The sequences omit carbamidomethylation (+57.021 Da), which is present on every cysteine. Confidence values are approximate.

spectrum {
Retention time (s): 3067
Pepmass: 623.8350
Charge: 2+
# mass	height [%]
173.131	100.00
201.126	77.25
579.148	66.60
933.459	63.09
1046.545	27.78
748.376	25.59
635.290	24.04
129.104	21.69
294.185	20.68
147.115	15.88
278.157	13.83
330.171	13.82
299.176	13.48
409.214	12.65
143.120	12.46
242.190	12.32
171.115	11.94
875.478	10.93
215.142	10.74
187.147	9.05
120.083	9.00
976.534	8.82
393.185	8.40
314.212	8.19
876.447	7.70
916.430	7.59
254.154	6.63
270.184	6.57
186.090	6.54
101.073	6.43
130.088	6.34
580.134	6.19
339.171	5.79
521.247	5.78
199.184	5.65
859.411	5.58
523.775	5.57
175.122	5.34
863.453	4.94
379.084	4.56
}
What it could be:
  SLLGQLNQDMK - near certain
PTMs: none
Chemical formula: C52H91N15O18S
Calculated monoisotopic mass: 1245.6387 Da
Intensity explained: 67%
Backbone bonds with an ion: 8 of 10
Organism: Brochothrix thermosphacta
Neutral mass: 1245.655 Da
Fragment ions:
147.115,y1 +K
278.157,y2 +M
393.185,y3 +D
521.247,y4 +Q
635.290,y5 +N
748.376,y6 +L
933.459,y8 +GQ
1046.545,y9 +L
523.775,y9++
201.126,b2 +SL
314.212,b3 +L
129.104,y1-H2O
130.088,y1-NH3
859.411,y7-NH3
916.430,y8-NH3
173.131,a2
143.120,internal LG-CO
171.115,internal LG
186.090,internal GQ
299.176,internal LGQ
101.073,imm. Q

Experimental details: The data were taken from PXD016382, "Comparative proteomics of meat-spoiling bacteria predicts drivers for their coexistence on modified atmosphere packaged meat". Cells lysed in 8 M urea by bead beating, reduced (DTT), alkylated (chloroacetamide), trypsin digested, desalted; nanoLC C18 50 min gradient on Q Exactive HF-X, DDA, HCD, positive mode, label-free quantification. The protease here was trypsin. Instrument = Q Exactive HF-X; fragmentation = HCD.